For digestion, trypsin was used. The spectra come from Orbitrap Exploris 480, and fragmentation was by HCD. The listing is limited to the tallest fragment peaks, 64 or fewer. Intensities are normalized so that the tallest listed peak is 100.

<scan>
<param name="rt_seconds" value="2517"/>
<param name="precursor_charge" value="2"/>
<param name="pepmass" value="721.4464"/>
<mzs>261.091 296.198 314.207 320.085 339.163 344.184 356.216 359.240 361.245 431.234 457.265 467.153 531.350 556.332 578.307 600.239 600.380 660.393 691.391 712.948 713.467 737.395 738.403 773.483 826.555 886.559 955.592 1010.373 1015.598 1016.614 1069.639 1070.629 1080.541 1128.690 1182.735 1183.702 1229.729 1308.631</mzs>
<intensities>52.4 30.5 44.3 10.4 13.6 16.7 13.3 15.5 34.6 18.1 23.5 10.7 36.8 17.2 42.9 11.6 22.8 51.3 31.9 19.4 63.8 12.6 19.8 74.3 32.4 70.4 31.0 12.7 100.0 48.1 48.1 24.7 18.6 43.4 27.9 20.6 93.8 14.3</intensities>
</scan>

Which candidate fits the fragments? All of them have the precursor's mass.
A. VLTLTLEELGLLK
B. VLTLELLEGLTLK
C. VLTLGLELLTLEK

VLTLELLEGLTLK (B). Number of matched b and y ions: 4 for A, 10 for B and 4 for C.

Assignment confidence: firm, 99%
Identified fragments: 361.245 y3 | 531.350 y5 | 660.393 y6 | 773.483 y7 | 886.559 y8 | 1015.598 y9 | 1128.690 y10 | 1229.729 y11 | 314.207 b3 | 556.332 b5 | 296.198 b3-H2O | 344.184 int(TLE) | 356.216 int(LEL) | 457.265 int(LTLE)
Another precursor seems to contribute: MELNEILQIALR/2 at m/z 721.91, with 261.091 b2 | 359.240 y3 | 600.380 y5 | 713.467 y6 | 826.555 y7 | 955.592 y8 | 1069.639 y9